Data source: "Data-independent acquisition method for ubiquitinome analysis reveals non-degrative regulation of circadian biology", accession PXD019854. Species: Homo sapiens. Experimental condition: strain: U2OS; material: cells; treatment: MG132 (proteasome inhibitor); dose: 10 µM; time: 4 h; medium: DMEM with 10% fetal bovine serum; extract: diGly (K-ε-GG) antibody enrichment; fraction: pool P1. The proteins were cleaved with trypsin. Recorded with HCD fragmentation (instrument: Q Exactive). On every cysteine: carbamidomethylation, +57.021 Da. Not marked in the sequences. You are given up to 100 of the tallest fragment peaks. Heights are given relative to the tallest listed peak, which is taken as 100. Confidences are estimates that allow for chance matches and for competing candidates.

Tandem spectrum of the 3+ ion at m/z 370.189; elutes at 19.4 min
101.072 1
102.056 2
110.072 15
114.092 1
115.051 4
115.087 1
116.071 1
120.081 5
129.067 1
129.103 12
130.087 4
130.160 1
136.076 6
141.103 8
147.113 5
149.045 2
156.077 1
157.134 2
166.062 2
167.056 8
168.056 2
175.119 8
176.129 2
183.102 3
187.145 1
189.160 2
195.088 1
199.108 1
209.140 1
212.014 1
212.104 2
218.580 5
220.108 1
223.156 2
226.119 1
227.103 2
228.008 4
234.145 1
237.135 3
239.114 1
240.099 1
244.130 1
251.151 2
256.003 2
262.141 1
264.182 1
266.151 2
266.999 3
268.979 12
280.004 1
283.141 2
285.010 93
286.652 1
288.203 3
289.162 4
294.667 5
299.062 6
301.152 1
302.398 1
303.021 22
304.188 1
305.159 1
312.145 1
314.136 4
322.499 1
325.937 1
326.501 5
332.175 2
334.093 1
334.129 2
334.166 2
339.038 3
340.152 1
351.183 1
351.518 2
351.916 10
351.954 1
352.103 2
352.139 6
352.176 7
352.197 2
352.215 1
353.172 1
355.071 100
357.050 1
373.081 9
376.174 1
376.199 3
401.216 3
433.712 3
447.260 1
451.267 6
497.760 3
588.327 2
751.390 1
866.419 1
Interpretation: K[GG]DYHYLR, 90%
Monoisotopic mass: 1107.5461 Da
Share of listed intensity explained: 11%
Cleavages seen: 6 of 6
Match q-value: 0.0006
Source protein: Zinc finger CCHC domain-containing protein 2 (ZCCHC2, Q9C0B9)
Protein positions: 140-146
Identified fragments:
110.072 → imm H
136.076 → imm Y
175.119 → y1
288.203 → y2
294.667 → y4(2+)
376.199 → y5(2+)
433.712 → y6(2+)
451.267 → y3
588.327 → y4
751.390 → y5
866.419 → y6